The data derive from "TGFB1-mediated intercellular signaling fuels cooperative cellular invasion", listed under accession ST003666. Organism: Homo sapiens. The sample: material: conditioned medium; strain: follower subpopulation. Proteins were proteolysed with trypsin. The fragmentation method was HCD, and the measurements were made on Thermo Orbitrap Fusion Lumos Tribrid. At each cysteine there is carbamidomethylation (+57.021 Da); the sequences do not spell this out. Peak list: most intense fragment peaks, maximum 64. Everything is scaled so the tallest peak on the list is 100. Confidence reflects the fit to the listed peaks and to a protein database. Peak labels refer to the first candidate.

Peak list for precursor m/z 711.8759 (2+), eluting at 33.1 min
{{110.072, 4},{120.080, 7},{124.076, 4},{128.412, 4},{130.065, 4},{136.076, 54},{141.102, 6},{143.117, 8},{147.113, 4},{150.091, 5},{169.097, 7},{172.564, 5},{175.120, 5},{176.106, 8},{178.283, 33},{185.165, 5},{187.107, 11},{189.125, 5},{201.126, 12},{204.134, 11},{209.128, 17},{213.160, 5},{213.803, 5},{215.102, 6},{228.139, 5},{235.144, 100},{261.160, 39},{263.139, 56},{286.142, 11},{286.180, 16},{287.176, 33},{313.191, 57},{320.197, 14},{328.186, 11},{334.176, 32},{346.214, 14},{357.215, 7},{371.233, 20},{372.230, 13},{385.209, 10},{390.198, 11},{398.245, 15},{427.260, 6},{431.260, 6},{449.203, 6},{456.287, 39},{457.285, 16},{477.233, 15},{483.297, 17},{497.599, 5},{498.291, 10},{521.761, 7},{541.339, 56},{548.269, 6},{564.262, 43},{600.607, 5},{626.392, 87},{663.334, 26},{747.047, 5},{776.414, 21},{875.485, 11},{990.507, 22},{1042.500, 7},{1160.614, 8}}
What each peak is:
147.11: y_1 +K
204.13: y_2 +G
390.20: y_4 +GE
477.23: y_5 +S
564.26: y_6 +S
663.33: y_7 +V
776.41: y_8 +L
875.49: y_9 +V
990.51: y_10 +D
1160.61: y_12 +AV
263.14: b_2 +VY
334.18: b_3 +A
548.27: b_5 +VD
187.11: y_2-NH3
235.14: a_2
286.14: internal-AVD
328.19: internal-DVL
385.21: internal-AVDV
449.20: internal-YAVD
136.08: Imm-Y
Peptide: VYAVDVLVSSGEGK (0.99)
Mods: none
Chemical formula: C63H103N15O22
Calculated monoisotopic mass: 1421.7402 Da
Precursor mass error: -2.1 ppm
Explained intensity: 42%
Bond coverage: 11 of 13
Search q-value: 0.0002
Organism: Homo sapiens
Observed mass: 1421.737 Da
Order taken from the database: V1-Y2, G11-E12